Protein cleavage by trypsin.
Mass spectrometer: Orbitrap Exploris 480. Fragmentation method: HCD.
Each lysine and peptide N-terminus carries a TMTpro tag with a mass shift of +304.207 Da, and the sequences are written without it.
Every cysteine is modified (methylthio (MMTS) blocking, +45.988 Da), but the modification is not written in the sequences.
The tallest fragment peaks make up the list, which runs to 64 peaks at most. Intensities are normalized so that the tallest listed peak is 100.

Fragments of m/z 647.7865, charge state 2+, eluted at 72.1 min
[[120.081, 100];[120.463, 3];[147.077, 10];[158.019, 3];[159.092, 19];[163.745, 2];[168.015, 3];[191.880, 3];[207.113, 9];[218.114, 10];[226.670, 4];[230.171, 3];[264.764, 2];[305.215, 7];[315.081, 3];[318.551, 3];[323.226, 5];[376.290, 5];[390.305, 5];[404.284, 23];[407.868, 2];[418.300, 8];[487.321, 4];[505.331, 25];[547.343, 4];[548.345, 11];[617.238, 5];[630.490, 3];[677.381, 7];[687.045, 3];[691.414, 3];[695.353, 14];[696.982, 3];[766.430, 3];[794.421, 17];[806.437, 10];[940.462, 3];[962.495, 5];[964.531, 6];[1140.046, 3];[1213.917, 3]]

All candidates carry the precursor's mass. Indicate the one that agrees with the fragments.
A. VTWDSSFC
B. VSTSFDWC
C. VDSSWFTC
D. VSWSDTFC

Select A (VTWDSSFC).

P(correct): 99%
Assigned peaks: 168.015 y1, 315.081 y2, 404.284 b1, 505.331 b2, 691.414 b3, 806.437 b4, 487.321 b2-H2O, 962.495 b6-H2O, 376.290 a1, 120.081 immonium F, 159.092 immonium W, 305.215 cleaved tag